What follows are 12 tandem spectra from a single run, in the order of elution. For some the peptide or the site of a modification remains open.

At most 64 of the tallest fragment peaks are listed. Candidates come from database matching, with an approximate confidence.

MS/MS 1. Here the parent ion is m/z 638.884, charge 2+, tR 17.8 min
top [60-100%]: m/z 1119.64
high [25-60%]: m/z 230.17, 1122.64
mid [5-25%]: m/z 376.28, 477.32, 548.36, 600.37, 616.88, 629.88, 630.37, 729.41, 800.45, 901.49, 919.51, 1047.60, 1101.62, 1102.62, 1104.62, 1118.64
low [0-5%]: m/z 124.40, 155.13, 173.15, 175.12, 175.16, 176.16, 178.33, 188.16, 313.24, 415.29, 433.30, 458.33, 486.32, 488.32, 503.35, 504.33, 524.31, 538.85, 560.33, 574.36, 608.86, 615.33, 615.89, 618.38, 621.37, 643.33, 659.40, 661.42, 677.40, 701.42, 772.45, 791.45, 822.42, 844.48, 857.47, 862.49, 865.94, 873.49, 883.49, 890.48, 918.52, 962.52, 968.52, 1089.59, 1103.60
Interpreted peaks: 376.28: y1; 477.32: y2; 548.36: y3; 677.40: y4; 791.45: y5; 862.49: y6; 919.51: y7; 415.29: b2; 486.32: b3; 600.37: b4; 729.41: b5; 800.45: b6; 901.49: b7; 659.40: y4-H2O; 844.48: y6-H2O; 883.49: b7-H2O; 458.33: a3; 701.42: a5; 772.45: a6; 629.88: precursor-H2O²⁺; 630.37: precursor-NH3²⁺; 230.17: tag ion
Call: K[+229.1629]GANEATK[+229.1629] (prob. 60%); or [+229.1629]-KGANEATK[+229.1629] (prob. 35%)
The fragments leave the site open.

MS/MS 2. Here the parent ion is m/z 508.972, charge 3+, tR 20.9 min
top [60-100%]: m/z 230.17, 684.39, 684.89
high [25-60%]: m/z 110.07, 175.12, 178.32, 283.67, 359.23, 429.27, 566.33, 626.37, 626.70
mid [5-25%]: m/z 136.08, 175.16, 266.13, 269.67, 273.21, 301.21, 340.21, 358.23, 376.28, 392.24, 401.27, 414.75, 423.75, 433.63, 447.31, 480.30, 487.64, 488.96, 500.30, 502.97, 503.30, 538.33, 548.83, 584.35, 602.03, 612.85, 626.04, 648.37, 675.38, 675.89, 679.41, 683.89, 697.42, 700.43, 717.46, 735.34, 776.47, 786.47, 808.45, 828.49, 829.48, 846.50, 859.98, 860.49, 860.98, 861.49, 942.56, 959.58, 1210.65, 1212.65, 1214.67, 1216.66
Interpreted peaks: 175.12: y1; 717.46: y5; 359.23: y5²⁺; 846.50: y6; 423.75: y6²⁺; 959.58: y7; 480.30: y7²⁺; 548.83: y8²⁺; 584.35: y9²⁺; 612.85: y10²⁺; 301.21: b1; 358.23: b2; 429.27: b3; 566.33: b4; 283.67: b4²⁺; 679.41: b5; 340.21: b5²⁺; 808.45: b6; 700.43: y5-NH3; 829.48: y6-NH3; 942.56: y7-NH3; 273.21: a1; 401.27: a3; 538.33: a4; 502.97: precursor-H2O³⁺; 503.30: precursor-NH3³⁺; 266.13: internal-GAH; 110.07: imm(H); 230.17: tag ion
Call: [+229.1629]-AGAHLQ[+0.9840]GGAK[+229.1629]R (prob. 99%)
Stretches of unproven order: G7-K10

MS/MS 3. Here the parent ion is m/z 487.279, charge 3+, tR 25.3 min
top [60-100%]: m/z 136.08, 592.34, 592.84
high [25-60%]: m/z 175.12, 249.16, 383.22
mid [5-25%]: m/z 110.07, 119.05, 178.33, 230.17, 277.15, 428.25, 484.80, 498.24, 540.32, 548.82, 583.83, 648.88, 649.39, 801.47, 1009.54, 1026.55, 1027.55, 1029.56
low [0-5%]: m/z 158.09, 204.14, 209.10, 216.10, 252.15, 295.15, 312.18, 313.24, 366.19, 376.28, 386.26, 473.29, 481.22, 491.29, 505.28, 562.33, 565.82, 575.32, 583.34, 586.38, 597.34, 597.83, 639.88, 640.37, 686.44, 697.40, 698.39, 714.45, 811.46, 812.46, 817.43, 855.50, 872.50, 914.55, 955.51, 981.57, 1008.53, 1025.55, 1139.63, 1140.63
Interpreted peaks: 175.12: y1; 312.18: y2; 383.22: y3; 498.24: y4; 855.50: y5; 428.25: y5²⁺; 484.80: y6²⁺; 548.82: y7²⁺; 592.34: y8²⁺; 648.88: y9²⁺; 277.15: b2; 158.09: y1-NH3; 295.15: y2-NH3; 366.19: y3-NH3; 481.22: y4-NH3; 540.32: y7-NH3²⁺; 583.34: y8-H2O²⁺; 583.83: y8-NH3²⁺; 639.88: y9-H2O²⁺; 640.37: y9-NH3²⁺; 249.16: a2; 209.10: internal-AH; 216.10: internal-SQ; 473.29: internal-K[+229.1629]D; 586.38: internal-LK[+229.1629]D; 686.44: internal-SQLK[+229.1629]; 110.07: imm(H); 136.08: imm(Y); 230.17: tag ion; 592.84: y8²⁺ M+1; 649.39: y9²⁺ M+1
Call: YLSQLK[+229.1629]DAHR (prob. 99%)
Stretches of unproven order: none

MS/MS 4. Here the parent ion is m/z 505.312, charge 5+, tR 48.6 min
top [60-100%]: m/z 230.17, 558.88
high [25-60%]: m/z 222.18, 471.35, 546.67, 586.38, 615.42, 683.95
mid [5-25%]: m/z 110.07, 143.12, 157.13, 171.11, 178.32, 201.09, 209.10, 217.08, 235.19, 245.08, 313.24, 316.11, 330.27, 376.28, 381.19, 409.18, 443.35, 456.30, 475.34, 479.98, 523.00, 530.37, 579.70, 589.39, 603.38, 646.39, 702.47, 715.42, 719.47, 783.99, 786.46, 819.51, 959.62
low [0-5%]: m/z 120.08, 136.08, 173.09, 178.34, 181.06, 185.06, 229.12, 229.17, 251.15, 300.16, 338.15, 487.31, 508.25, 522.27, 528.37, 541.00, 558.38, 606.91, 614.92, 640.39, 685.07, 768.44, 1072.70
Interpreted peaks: 376.28: y1; 475.34: y2; 589.39: y3; 702.47: y4; 530.37: y5²⁺; 558.88: y6²⁺; 615.42: y7²⁺; 683.95: y8²⁺; 456.30: y8³⁺; 719.47: y9²⁺; 479.98: y9³⁺; 783.99: y10²⁺; 523.00: y10³⁺; 819.51: y11²⁺; 546.67: y11³⁺; 579.70: y12³⁺; 603.38: y13³⁺; 646.39: y14³⁺; 471.35: b2; 586.38: b3; 715.42: b4; 786.46: b5; 606.91: y7-NH3²⁺; 768.44: b5-H2O; 330.27: a1; 443.35: a2; 558.38: a3; 143.12: internal-AV-CO; 171.11: internal-AV; 173.09: internal-EA-CO; 201.09: internal-EA; 209.10: internal-AH; 217.08: internal-DE-CO; 229.12: internal-LD; 245.08: internal-DE; 251.15: internal-HL; 300.16: internal-EAV; 316.11: internal-DEA; 338.15: internal-EAH; 409.18: internal-AEAH; 528.37: internal-LGK[+229.1629]; 110.07: imm(H); 230.17: tag ion
Call: K[+229.1629]LDEAVAEAHLGK[+229.1629]LNVK[+229.1629] (prob. 99%)
Stretches of unproven order: K1-L2

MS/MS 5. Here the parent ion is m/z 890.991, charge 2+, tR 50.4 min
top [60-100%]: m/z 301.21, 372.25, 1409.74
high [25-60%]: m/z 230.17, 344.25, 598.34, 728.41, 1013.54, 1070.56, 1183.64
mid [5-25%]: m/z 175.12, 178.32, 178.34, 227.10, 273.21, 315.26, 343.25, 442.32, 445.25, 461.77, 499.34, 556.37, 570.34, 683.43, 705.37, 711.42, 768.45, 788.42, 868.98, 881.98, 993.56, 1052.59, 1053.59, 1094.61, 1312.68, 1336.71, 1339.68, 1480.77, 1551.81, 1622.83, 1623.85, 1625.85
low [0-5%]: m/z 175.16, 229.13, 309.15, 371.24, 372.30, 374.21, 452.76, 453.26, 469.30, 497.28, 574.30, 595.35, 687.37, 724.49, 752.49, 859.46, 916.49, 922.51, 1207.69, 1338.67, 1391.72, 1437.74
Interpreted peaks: none
Call: none found

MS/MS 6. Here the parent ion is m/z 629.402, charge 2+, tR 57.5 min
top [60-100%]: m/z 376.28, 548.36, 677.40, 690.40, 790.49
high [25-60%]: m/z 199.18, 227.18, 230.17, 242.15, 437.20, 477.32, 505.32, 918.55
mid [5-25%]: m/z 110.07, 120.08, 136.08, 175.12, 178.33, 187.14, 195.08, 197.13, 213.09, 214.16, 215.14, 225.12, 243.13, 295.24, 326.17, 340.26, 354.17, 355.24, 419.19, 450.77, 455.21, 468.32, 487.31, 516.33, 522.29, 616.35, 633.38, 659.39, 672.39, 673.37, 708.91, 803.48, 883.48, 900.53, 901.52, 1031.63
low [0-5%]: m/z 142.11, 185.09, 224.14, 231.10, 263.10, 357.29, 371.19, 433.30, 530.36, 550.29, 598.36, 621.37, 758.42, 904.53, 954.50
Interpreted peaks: 376.28: y1; 477.32: y2; 548.36: y3; 677.40: y4; 790.49: y5; 918.55: y6; 1031.63: y7; 227.18: b2; 340.26: b3; 468.32: b4; 530.36: y3-H2O; 659.39: y4-H2O; 900.53: y6-H2O; 901.52: y6-NH3; 450.77: y6-H2O²⁺; 199.18: a2; 214.16: internal-LQ-CO; 215.14: internal-LE-CO; 225.12: internal-LE-H2O; 242.15: internal-LQ; 243.13: internal-LE; 355.24: internal-LLQ; 371.19: internal-QLE; 230.17: tag ion
Call: LLLQLEATK[+229.1629] (prob. 99%)
Stretches of unproven order: none

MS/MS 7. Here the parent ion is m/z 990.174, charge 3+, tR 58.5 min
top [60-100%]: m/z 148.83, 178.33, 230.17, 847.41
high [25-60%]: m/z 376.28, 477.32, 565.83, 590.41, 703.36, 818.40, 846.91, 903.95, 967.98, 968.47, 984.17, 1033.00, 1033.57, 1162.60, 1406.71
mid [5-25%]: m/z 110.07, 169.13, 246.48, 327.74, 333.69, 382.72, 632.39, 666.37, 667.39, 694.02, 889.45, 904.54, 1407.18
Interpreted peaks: 376.28: y1; 477.32: y2; 590.41: y3; 904.54: y6; 1033.57: y7; 1162.60: y8; 565.83: b6²⁺; 703.36: b8²⁺; 818.40: b10²⁺; 846.91: b11²⁺; 967.98: b13²⁺; 984.17: precursor-NH3³⁺; 230.17: tag ion; 847.41: b11²⁺ M+1
Call: [+229.1629]-AIEK[+229.1629]DDC[+57.0215]DETGIEEANELTK[+229.1629] selected as M+1 (prob. 99%)
Stretches of unproven order: A1-D6, C7-D8, E9-T10, A15-E17

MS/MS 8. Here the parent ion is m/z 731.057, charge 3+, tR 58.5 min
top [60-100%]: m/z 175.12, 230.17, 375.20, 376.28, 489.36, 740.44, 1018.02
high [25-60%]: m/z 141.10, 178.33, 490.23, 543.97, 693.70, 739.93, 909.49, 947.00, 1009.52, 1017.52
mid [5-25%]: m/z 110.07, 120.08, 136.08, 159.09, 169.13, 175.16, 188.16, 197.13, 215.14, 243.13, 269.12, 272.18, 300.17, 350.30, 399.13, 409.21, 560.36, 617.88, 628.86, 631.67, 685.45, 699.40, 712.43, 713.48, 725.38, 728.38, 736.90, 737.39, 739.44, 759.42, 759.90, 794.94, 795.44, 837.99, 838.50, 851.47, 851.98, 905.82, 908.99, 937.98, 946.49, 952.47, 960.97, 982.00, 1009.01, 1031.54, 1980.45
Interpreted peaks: 175.12: y1; 375.20: y3; 490.23: y4; 946.49: y11²⁺; 300.17: b2; 712.43: b7²⁺; 851.47: b9²⁺; 908.99: b10²⁺; 937.98: y11-NH3²⁺; 272.18: a2; 725.38: precursor-NH3³⁺; 120.08: imm(F); 136.08: imm(Y); 159.09: imm(W); 230.17: tag ion
Call: IWFDK[+229.1629]FK[+229.1629]YDDAER (prob. 65%); or none of these (prob. 35%)

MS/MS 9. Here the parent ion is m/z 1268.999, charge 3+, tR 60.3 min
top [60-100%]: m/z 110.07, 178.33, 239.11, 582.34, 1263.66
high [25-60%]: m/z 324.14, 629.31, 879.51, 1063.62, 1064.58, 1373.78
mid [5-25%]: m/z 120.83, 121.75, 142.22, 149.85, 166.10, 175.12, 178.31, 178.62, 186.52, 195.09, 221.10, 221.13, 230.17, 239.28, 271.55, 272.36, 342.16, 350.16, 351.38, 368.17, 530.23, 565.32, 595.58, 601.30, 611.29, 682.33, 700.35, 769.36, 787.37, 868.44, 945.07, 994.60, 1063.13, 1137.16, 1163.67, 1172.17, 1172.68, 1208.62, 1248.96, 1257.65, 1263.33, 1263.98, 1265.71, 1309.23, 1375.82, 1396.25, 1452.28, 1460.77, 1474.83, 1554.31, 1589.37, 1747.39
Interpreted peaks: 175.12: y1; 582.34: y6; 879.51: y9; 1064.58: y11; 1163.67: y12; 1373.78: y14; 1474.83: y15; 945.07: y17²⁺; 994.60: y18²⁺; 1063.13: y19²⁺; 1172.17: y21²⁺; 239.11: b2; 530.23: b5; 629.31: b6; 700.35: b7; 787.37: b8; 565.32: y6-NH3; 221.10: b2-H2O; 368.17: b3-H2O; 611.29: b6-H2O; 682.33: b7-H2O; 769.36: b8-H2O; 868.44: b9-H2O; 1263.33: precursor-NH3³⁺; 110.07: imm(H); 230.17: tag ion; 1263.66: precursor-NH3³⁺ M+1
Call: HTFSGVASVESSSGEAFHVGK[+229.1629]TPIVGQPSIPGGPVR (prob. 90%)
Stretches of unproven order: H1-T2, F3-G5, V9-E15, A16-F17, G20-K21, P23-I24, G26-Q27, P28-I30, P31-V35

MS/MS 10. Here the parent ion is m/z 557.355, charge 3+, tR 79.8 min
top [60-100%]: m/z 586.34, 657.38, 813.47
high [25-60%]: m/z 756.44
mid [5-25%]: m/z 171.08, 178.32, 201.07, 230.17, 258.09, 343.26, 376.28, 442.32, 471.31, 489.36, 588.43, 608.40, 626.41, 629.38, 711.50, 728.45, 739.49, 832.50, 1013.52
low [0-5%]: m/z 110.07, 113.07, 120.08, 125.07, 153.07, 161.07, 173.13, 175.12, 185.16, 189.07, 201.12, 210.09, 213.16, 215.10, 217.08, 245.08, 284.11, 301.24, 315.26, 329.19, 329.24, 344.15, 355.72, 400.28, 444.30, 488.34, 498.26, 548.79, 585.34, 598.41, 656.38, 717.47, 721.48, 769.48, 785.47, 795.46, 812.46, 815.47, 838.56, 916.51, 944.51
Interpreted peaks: 376.28: y1; 489.36: y2; 588.43: y3; 717.47: y4; 832.50: y5; 329.24: b1; 442.32: b2; 626.41: b4; 739.49: b5; 838.56: b6; 815.47: y5-NH3; 608.40: b4-H2O; 721.48: b5-H2O; 301.24: a1; 598.41: a4; 711.50: a5; 230.17: tag ion
Call: [+229.1629]-VLPSIVN[+0.9840]EVLK[+229.1629] (prob. 99%)
Stretches of unproven order: P3-S4

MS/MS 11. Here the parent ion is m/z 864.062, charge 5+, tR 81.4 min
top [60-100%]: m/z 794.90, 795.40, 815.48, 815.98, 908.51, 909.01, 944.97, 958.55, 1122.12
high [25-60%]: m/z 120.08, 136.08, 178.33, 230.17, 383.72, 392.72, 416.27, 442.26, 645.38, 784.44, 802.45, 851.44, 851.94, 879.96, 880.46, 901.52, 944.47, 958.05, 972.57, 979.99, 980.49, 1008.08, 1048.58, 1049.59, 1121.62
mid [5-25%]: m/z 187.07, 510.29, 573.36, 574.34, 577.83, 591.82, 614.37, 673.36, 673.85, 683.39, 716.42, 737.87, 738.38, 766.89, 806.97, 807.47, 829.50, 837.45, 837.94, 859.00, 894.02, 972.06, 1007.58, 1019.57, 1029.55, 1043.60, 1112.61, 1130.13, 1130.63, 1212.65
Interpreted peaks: 815.48: y15²⁺; 908.51: y17²⁺; 958.05: y18²⁺; 1007.58: y19²⁺; 1130.13: y22²⁺; 1019.57: b7; 510.29: b7²⁺; 591.82: b8²⁺; 673.36: b9²⁺; 737.87: b10²⁺; 794.90: b12²⁺; 851.44: b13²⁺; 879.96: b14²⁺; 944.47: b15²⁺; 979.99: b16²⁺; 806.97: y15-NH3²⁺; 1121.62: y22-NH3²⁺; 136.08: imm(Y); 230.17: tag ion; 738.38: b10²⁺ M+1; 795.40: b12²⁺ M+1; 807.47: y15-NH3²⁺ M+1; 815.98: y15²⁺ M+1; 851.94: b13²⁺ M+1; 880.46: b14²⁺ M+1; 909.01: y17²⁺ M+1; 944.97: b15²⁺ M+1; 958.55: y18²⁺ M+1; 980.49: b16²⁺ M+1; 1008.08: y19²⁺ M+1; 1122.12: y22-NH3²⁺ M+1; 1130.63: y22²⁺ M+1
Call: [+229.1629]-ILTVED[-18.0106]HYYEGGIGEAVSSAVVGEPGITVTHLAVNRVPR (prob. 25%); or [+229.1629]-ILT[-18.0106]VEDHYYEGGIGEAVSSAVVGEPGITVTHLAVNRVPR (prob. 10%); or [+229.1629]-ILTVE[-18.0106]DHYYEGGIGEAVSSAVVGEPGITVTHLAVNRVPR (prob. 5%); or none of these (prob. 60%)
The fragments leave the site open.

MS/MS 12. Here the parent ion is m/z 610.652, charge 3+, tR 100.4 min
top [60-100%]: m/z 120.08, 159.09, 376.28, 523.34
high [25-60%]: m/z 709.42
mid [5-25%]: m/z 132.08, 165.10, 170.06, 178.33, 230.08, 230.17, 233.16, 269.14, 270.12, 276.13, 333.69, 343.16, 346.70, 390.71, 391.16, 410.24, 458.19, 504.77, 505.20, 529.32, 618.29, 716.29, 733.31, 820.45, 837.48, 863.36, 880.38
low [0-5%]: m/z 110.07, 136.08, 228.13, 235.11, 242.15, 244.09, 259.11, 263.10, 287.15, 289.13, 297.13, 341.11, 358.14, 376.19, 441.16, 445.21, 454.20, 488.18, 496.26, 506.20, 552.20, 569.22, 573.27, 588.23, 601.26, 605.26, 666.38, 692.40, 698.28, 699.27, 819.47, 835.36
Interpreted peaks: 376.28: y1; 523.34: y2; 709.42: y3; 837.48: y4; 276.13: b2; 391.16: b3; 505.20: b4; 618.29: b5; 733.31: b6; 880.38: b7; 692.40: y3-NH3; 346.70: y3-NH3²⁺; 819.47: y4-H2O; 820.45: y4-NH3; 259.11: b2-NH3; 488.18: b4-NH3; 601.26: b5-NH3; 716.29: b6-NH3; 863.36: b7-NH3; 228.13: internal-NL; 230.08: internal-DN; 235.11: internal-DF-CO; 242.15: internal-IQ; 244.09: internal-QD; 263.10: internal-DF; 343.16: internal-DNL; 358.14: internal-QDN; 376.19: internal-LDF; 458.19: internal-DNLD; 120.08: imm(F); 159.09: imm(W); 230.17: tag ion
Call: FQDNLDFIQWFK[+229.1629] (prob. 99%)
Stretches of unproven order: F1-Q2

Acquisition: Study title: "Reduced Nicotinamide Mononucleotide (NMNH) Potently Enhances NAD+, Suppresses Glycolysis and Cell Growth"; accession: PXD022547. Organism of origin: Homo sapiens. Sample details: material: cultured cells. Digestion of the proteins employed trypsin. Acquired on Orbitrap Fusion Lumos with HCD.